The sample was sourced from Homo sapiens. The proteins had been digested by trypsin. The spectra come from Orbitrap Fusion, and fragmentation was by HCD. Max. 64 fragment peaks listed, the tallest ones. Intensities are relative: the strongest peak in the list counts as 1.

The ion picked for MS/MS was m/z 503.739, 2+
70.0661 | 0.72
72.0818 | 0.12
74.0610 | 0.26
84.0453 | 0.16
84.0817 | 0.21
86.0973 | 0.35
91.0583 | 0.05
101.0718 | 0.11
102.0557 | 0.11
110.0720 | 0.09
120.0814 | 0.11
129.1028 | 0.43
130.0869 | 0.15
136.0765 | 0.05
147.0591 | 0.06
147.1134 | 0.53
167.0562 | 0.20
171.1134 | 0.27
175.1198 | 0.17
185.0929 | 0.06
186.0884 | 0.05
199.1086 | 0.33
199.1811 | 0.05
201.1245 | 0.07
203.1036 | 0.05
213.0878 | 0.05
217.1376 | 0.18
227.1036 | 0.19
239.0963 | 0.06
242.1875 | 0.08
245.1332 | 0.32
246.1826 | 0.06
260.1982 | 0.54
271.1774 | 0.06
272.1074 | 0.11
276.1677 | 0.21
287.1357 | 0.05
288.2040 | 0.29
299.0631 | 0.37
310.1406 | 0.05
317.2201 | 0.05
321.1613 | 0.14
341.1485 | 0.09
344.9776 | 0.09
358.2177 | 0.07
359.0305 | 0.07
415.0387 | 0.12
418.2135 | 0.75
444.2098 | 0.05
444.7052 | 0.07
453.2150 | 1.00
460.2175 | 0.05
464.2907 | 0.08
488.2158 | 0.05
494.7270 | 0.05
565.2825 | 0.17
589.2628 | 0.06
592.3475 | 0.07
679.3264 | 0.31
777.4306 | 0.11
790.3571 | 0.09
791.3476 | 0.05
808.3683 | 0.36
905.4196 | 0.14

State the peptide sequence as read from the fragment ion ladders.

The precursor has m/z 503.739 and charge 2+, which gives a neutral mass of 1005.463 Da.

y ions, from the C-terminus, starting at water plus a proton (19.018):
y1 147.1134: +128.0956 = K
y 321.1613: +174.0479 = tentatively S + S
y 418.2135: +97.0522 = P
y 565.2825: +147.0690 = F
y 679.3264: +114.0439 = N
y 808.3683: +129.0419 = E
y 905.4196: +97.0513 = P
Mass difference, last y ion to MH+: 101.05 = T

b ladder, read from the N-terminal end, beginning with a proton (1.007):
b2 199.1086: +198.1013 = a gap, perhaps P + T
b 589.2628: +390.1542 = unidentified residues
Step from the final b ion to the whole peptide (MH+ - H2O): 399.20 = unidentified residues

Reading, N- to C-terminus: TPENFP[gap 174.0479]K (unresolved stretches are given as masses).

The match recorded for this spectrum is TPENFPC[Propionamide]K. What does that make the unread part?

C[Propionamide] accounts for the 174.0479 gap (calc. 174.046).
Total: 1005.459 Da calculated, 1005.463 Da from the precursor.

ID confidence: fairly confident
Ions assigned: 453.2150 = y7^2+ | 418.2135 = y3 | 70.0661 = Imm-P | 147.1134 = y1 | 129.1028 = y1-H2O | 808.3683 = y6 | 199.1086 = b2 | 679.3264 = y5 | 171.1134 = a2 | 74.0610 = a1 | 84.0817 = Imm-K-NH3 | 227.1036 = int(PE) | 565.2825 = y4 | 84.0453 = Imm-E-H2O | 130.0869 = y1-NH3 | 321.1613 = y2 | 905.4196 = y7 | 120.0814 = Imm-F | 102.0557 = Imm-E | 272.1074 = int(PC[Propionamide]) | 341.1485 = int(PEN) | 790.3571 = y6-H2O | 444.7052 = y7-NH3^2+ | 589.2628 = b5 | 444.2098 = y7-H2O^2+ | 488.2158 = int(PENF) | 791.3476 = y6-NH3 | 310.1406 = b3-H2O